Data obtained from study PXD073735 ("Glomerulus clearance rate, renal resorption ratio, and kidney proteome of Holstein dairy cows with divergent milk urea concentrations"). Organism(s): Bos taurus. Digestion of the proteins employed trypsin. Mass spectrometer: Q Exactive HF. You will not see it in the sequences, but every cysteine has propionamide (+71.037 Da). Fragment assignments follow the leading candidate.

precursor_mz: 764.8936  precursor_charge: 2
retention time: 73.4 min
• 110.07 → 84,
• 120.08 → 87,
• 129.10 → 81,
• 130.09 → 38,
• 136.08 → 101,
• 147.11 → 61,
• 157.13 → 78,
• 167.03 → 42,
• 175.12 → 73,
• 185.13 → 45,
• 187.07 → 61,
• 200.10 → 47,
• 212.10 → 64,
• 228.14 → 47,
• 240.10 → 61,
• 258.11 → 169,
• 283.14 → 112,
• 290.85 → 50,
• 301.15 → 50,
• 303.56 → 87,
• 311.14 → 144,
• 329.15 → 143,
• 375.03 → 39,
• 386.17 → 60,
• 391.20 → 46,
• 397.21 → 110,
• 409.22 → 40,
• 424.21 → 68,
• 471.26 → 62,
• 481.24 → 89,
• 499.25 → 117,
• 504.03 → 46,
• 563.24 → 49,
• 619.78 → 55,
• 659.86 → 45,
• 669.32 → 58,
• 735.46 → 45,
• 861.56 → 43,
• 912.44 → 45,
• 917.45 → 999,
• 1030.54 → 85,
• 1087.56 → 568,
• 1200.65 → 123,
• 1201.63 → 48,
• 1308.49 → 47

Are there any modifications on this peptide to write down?
Yes, this peptide carries deamidation on Q1.

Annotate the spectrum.
y1 = 175.12; y3 = 409.22; y7 = 917.45; y8 = 1030.54; y9 = 1087.56; y10 = 1200.65; b2 = 187.07; b3 = 258.11; b4 = 329.15; b6 = 499.25; b3-H2O = 240.10; b4-H2O = 311.14; b5-H2O = 424.21; b6-H2O = 481.24; a4 = 301.15; a6 = 471.26; int(AI-CO) = 157.13; int(AI) = 185.13; int(GAA) = 200.10; Imm-F = 120.08; Imm-Y = 136.08

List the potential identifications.
Q[+0.9840]GAAIGIPYFTAYR
Match confidence: high

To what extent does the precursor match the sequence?
The theoretical value, m/z 764.8934, yields a relative error of +0.3 ppm.

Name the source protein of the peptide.
Zeta-crystallin (CRYZ, O97764), residues 125 to 138.

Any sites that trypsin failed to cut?
There are none.